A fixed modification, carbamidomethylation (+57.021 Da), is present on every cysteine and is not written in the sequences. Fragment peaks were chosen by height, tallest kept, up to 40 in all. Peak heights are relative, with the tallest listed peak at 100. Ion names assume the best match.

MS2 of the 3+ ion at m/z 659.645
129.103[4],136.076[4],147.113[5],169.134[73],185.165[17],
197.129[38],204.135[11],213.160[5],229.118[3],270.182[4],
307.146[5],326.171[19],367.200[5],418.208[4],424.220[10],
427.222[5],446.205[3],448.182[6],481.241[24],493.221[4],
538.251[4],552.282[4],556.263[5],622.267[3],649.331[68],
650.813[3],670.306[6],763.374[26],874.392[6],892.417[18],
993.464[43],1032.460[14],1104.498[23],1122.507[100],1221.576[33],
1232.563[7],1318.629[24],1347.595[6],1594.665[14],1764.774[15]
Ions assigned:
y1: 147.11
y2: 307.15
y3: 493.22
y4: 622.27
y8: 1032.46
y10: 1232.56
y11: 1347.60
y13: 1594.67
y15: 1764.77
b2: 213.16
b3: 270.18
y1-H2O: 129.10
a2: 185.17
Peptide call: VIGLSCDSISSHVEWCK
Match confidence: 90%
Also possible: -
Modifications: only the fixed ones
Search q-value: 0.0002
Species: Trichoplusia ni
Observed mass: 1975.913 Da

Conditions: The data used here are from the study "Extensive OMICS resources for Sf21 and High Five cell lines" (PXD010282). Organisms in this study: Spodoptera frugiperda and Trichoplusia ni. Sample conditions: strain: High Five; material: cells; extract: tryptic peptides, high pH reversed-phase prefractionated; method: MaxQuant Andromeda peak list, HCD FTMS. The proteins underwent trypsin digestion. Where isotope peaks gave a fragment's charge, it was converted to its singly charged m/z.